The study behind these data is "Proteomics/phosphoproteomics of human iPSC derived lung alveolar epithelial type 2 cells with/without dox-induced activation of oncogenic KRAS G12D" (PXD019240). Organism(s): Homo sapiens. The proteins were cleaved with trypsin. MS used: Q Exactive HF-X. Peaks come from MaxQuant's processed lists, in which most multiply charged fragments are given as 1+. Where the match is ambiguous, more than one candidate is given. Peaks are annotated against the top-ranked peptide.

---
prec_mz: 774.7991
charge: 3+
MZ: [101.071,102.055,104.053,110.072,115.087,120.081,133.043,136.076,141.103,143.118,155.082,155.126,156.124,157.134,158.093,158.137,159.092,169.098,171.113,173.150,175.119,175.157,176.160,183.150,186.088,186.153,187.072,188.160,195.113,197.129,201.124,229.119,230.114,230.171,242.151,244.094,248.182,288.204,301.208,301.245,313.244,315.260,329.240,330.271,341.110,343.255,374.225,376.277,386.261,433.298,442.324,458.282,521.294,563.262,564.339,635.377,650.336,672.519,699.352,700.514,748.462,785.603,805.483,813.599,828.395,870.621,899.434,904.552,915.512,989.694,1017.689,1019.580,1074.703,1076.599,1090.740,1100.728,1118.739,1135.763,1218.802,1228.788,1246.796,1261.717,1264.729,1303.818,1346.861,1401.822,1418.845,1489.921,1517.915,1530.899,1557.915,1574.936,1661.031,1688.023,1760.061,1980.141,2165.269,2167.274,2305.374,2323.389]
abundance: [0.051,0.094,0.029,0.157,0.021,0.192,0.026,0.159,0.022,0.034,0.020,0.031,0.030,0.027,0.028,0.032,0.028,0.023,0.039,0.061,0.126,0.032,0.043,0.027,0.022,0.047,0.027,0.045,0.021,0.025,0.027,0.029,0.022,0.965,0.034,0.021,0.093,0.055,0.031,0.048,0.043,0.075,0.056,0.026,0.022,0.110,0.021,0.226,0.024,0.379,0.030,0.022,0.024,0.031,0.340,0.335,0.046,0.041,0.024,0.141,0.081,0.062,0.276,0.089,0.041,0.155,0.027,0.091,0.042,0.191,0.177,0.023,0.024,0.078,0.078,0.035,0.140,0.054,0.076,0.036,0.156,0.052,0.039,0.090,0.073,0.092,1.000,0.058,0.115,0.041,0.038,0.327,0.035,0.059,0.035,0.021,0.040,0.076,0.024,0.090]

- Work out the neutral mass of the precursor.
  2321.375 Da = 3 × (m/z − 1.00728).

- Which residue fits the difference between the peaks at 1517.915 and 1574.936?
  Between the peaks lies a gap of 57.021, matching glycine (G), for which the residue mass is 57.021.

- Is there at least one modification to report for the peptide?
  Yes (a TMT 6/10/11-plex tag on the N-terminus, a TMT 6/10/11-plex tag on K2 and a TMT 6/10/11-plex tag on K16).

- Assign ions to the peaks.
  376.277 -> y1 +K[TMT6plex], 433.298 -> y2 +G, 564.339 -> y3 +M, 635.377 -> y4 +A, 748.462 -> y5 +L, 805.483 -> y6 +G, 904.552 -> y7 +V, 1019.580 -> y8 +D, 1076.599 -> y9 +G, 1980.141 -> y15, 343.255 -> b1 +[TMT6plex]-I, 700.514 -> b2 +K[TMT6plex], 813.599 -> b3 +L, 870.621 -> b4 +G, 1017.689 -> b5 +F, 1118.739 -> b6 +T, 1246.796 -> b7 +Q, 1303.818 -> b8 +G, 1418.845 -> b9 +D, 1517.915 -> b10 +V, 1574.936 -> b11 +G, 1688.023 -> b12 +L, 1100.728 -> b6-H2O, 1228.788 -> b7-H2O, 1401.822 -> b9-NH3, 1557.915 -> b11-NH3, 315.260 -> a1, 672.519 -> a2, 785.603 -> a3, 989.694 -> a5, 1090.740 -> a6, 1218.802 -> a7, 1489.921 -> a10, 143.118 -> internal LG-CO, 158.093 -> internal QG-CO, 171.113 -> internal LG, 186.088 -> internal QG, 230.114 -> internal TQ, 242.151 -> internal GLA, 101.071 -> Q immonium, 104.053 -> M immonium, 120.081 -> F immonium, 230.171 -> tag ion

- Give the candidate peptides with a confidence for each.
  [TMT6plex]-IK[TMT6plex]LGFTQGDVGLAMGK[TMT6plex]
Confidence: 99%

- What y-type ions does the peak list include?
  y1, y2, y3, y4, y5, y6, y7, y8, y9 and y15.

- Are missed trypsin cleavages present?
  Cleavage did not occur after K2; the total is 1.